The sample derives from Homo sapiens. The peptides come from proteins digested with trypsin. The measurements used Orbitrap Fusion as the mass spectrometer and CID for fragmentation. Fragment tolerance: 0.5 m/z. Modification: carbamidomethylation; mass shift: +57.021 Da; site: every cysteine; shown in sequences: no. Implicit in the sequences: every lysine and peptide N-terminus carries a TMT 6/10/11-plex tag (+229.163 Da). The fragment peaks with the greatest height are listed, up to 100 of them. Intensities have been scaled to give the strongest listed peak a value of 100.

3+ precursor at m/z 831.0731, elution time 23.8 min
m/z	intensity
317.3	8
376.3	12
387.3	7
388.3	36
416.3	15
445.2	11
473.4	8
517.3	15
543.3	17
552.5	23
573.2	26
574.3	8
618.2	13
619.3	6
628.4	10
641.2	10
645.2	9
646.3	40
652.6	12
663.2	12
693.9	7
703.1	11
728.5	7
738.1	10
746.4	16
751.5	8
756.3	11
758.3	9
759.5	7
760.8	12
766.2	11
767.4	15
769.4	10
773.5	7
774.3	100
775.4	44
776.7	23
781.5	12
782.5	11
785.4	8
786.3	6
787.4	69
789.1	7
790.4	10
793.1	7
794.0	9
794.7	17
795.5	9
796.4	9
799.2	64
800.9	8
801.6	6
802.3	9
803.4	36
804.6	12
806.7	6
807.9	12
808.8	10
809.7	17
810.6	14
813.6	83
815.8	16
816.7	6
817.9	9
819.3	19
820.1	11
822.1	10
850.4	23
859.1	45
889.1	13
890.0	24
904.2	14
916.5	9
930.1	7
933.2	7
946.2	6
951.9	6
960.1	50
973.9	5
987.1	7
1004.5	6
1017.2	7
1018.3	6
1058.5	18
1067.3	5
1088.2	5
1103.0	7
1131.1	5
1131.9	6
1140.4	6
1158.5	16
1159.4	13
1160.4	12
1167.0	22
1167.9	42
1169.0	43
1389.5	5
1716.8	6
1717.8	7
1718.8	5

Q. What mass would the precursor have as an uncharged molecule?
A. (m/z − 1.00728) × 3 = 2490.197 Da.

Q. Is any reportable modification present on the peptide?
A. No, nothing to report.

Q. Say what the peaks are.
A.
376.3  y1
388.3  y4++ or b6++
552.5  y8++
573.2  b4
574.3  b4 isotope
645.2  y10++
738.1  y12++
758.3  y4-NH3 or b6-NH3
785.4  y13-H2O++
794.7  y13++
801.6  b15++
859.1  y14++ or b16++
904.2  b7
916.5  y15++
960.1  y16++
1004.5  y7
1058.5  b19++
1103.0  y19++

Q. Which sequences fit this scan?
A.
#1 GGNDSDELANGEVGGDRNEK, 0.99

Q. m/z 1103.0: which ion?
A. Peak at m/z 1103.0, assigned y19++: the last 19 residues (GNDSDELANGEVGGDRNEK), charge 2+.